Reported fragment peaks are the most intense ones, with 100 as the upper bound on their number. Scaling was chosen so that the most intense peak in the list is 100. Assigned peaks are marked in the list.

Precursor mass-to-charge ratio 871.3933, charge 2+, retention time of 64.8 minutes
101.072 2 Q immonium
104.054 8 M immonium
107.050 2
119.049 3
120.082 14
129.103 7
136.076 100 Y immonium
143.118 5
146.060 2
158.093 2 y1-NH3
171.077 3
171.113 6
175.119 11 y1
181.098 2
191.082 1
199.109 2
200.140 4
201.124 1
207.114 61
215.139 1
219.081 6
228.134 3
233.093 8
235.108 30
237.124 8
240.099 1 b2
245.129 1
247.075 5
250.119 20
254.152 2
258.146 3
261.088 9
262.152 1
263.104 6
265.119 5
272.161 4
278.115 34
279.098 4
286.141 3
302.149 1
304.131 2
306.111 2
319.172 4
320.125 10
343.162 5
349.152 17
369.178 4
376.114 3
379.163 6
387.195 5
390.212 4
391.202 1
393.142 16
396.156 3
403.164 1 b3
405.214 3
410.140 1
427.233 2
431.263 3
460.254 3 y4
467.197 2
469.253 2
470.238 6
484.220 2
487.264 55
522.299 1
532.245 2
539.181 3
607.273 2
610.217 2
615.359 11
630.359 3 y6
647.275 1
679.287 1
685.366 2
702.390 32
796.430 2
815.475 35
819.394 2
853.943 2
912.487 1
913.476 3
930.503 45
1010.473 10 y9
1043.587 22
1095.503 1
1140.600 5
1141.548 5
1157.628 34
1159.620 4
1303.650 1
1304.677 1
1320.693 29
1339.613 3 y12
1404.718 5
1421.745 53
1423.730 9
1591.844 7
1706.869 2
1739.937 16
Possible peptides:
1. (pyro)-QQYPTMGC(cam)YGIGIDR: 90%
Modified residues: cyclisation to pyroglutamate on the N-terminus and carbamidomethylation on C8
Calculated mass: 1740.7600 Da
Share of listed intensity explained: 16%
Bonds covered: 6 of 14
Source protein: Proline--tRNA ligase (proS, A0A0B7H3D2)
Measured neutral mass: 1740.772 Da
Stretches of unproven order: Q1-Q2, P4-M6, G7-Y9, G10-I11, G12-D14
Probably co-isolated: AYNYDMFDGITYNIDISKPAGSR [z=3] - b2 (235.108) | y2 (262.152) | y3 (319.172) | b3 (349.152) | y4 (390.212) | y5 (487.264) | y6 (615.359) | y7 (702.390) | y8 (815.475) | y9 (930.503) | y10 (1043.587) | y11 (1157.628) | y12 (1320.693) | y13 (1421.745) | y15 (1591.844) | y16 (1706.869)

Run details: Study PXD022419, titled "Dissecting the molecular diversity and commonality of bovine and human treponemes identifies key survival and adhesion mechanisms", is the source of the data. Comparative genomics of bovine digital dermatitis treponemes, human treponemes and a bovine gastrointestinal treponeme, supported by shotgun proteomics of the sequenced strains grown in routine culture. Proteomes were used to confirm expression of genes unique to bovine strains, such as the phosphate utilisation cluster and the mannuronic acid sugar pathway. Sample details: material: cell pellet. Digestion was done with trypsin. These spectra were measured on Q Exactive.